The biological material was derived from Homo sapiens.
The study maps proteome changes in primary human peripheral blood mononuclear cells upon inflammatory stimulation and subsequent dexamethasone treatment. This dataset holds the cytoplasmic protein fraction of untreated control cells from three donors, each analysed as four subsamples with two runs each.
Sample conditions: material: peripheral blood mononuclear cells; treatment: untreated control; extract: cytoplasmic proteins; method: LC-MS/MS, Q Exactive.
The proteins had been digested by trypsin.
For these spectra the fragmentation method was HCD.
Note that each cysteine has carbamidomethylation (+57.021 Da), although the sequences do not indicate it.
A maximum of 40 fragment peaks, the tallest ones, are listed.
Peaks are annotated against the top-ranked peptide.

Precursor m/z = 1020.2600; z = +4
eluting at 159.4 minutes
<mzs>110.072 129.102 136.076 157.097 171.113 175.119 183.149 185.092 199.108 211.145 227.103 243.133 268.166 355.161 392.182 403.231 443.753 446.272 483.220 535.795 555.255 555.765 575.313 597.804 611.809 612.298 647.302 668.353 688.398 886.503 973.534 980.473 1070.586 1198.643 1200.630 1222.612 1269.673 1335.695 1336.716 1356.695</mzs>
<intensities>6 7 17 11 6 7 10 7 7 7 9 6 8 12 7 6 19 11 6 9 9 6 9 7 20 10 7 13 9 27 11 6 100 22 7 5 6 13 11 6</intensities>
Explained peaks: y(1) +R at 175.119; y(4) +LAS at 446.272; y(5) +E at 575.313; y(6) +L at 688.398; y(8) +PT at 886.503; y(8)^2 at 443.753; y(9) +S at 973.534; y(10) +P at 1070.586; y(10)^2 at 535.795; y(12) +GA at 1198.643; y(13) +A at 1269.673; y(14) +S at 1356.695; b(2) +GV at 157.097; b(10) at 980.473; b(11)^2 +E at 555.255; b(12) +L at 1222.612; b(12)^2 at 611.809; b(13) +L at 1335.695; b(13)^2 at 668.353; a(2) at 129.102; int. LG at 171.113; int. LP-CO at 183.149; int. PS at 185.092; int. PT at 199.108; int. LP at 211.145; int. EP at 227.103; int. EL at 243.133; int. PLG at 268.166; int. PEQ at 355.161; int. PEQQ at 483.220; int. PLGYSE at 647.302; imm(H) at 110.072; imm(Y) at 136.076
Interpretation: GVHKEGSLGDELLPLGYSEPEQQEGASAGAPSPTLELASR as its M+1 isotope
Assignment confidence: 0.90
Monoisotopic mass: 4075.9974 Da
Explained intensity: 89%
Cleavages seen: 15 of 39
Order not fixed by the main ion series: G1-V2, H3-D10, P14-A26, G29-A30, P33-T34, L37-S39